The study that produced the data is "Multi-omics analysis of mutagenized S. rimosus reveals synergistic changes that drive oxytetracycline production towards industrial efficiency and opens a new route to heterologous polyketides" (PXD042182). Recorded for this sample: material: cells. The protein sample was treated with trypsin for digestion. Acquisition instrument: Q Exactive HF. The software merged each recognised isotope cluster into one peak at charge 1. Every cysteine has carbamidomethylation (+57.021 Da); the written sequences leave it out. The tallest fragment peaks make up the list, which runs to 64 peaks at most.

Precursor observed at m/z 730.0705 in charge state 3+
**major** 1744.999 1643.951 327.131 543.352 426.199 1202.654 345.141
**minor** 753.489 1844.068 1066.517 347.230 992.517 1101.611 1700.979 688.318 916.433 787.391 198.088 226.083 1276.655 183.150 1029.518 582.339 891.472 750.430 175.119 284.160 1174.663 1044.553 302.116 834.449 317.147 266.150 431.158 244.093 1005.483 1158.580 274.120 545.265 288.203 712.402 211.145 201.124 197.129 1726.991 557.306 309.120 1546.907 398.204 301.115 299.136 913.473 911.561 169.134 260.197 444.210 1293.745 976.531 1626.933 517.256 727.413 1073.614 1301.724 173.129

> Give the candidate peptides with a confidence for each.
[+42.0106]-SNTVTPPRPVADSAPLPVSLK
Confidence: very strong

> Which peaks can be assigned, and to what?
* 260.197 = y2
* 347.230 = y3
* 543.352 = y5
* 753.489 = y7
* 911.561 = y9
* 1293.745 = y13
* 1546.907 = y15
* 1643.951 = y16
* 1744.999 = y17
* 1844.068 = y18
* 244.093 = b2
* 345.141 = b3
* 444.210 = b4
* 992.517 = b9
* 1626.933 = y16-NH3
* 1726.991 = y17-H2O
* 226.083 = b2-H2O
* 327.131 = b3-H2O
* 426.199 = b4-H2O
* 317.147 = a3
* 169.134 = internal PV-CO
* 173.129 = internal TV-CO
* 183.150 = internal PL-CO
* 197.129 = internal PV
* 201.124 = internal TV
* 211.145 = internal PL
* 266.150 = internal PVS-H2O
* 284.160 = internal PVS

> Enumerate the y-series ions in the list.
y2, y3, y5, y7, y9, y13, y15, y16, y17 and y18.

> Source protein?
Phosphate transport system permease protein PstA (pstA, A0ABY3Z0I9), residues 2 to 22.

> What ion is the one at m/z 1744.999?
Peak at m/z 1744.999, assigned y17: the last 17 residues (TPPRPVADSAPLPVSLK), charge 1+.

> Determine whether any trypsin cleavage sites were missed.
No missed sites.